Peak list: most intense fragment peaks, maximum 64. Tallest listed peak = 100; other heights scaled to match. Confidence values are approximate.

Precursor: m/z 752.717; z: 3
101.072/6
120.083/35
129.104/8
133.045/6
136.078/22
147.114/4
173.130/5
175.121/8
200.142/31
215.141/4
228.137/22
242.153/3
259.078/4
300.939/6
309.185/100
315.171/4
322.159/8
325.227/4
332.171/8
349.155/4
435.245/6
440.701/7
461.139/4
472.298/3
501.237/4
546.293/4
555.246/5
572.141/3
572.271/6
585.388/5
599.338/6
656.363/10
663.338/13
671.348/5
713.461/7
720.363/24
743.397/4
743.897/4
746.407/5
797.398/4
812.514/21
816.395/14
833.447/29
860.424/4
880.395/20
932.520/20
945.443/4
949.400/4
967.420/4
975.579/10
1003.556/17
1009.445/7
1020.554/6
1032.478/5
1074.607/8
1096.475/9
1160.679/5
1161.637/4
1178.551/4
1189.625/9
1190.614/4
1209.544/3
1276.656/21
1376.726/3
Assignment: KPVFLQVYGQSEC[Carbamidomethyl]GPMIM[Oxidation]R (98%)
Intensity explained: 45% | Bond coverage: 13 of 18 | Source protein: Acyl-CoA synthetase (RAK27_14900, A0AAW9JZ88) | Residues: 304-322 | Organism: Carnobacterium maltaromaticum | Neutral mass: 2255.129 Da
Ions assigned:
  175.121 y1
  322.159 y2
  435.245 y3
  663.338 y5
  332.171 y5^2
  720.363 y6
  880.395 y7
  440.701 y7^2
  1009.445 y8
  1096.475 y9
  325.227 b3
  472.298 b4
  585.388 b5
  812.514 b7
  975.579 b8
  1376.726 b12
  797.398 b14^2
  599.338 y5-CH4SO
  656.363 y6-CH4SO
  816.395 y7-CH4SO
  945.443 y8-CH4SO
  1032.478 y9-CH4SO
  228.137 b4-NH3^2
  349.155 internal-YGQ
  101.072 imm Q
  120.083 imm F
  133.045 imm C(cam)
  136.078 imm Y
Probably mixed in: NLSDAAVSTVEIER (2+, m/z 752.40): b3 315.171, b5 501.237, y4 546.293, b6 572.271, b7 671.348, y7 833.447, y8 932.520, y9 1003.556, y11 1189.625, y12 1276.656

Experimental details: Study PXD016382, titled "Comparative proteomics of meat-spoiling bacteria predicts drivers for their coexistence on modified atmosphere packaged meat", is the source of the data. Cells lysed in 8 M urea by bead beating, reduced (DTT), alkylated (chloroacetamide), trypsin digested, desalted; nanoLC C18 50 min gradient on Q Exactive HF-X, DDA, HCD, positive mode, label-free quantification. The sample: material: bacterial cells; medium: meat simulation medium; time: exponential growth phase. The digestion used trypsin. The spectra come from Q Exactive HF-X, and fragmentation was by HCD.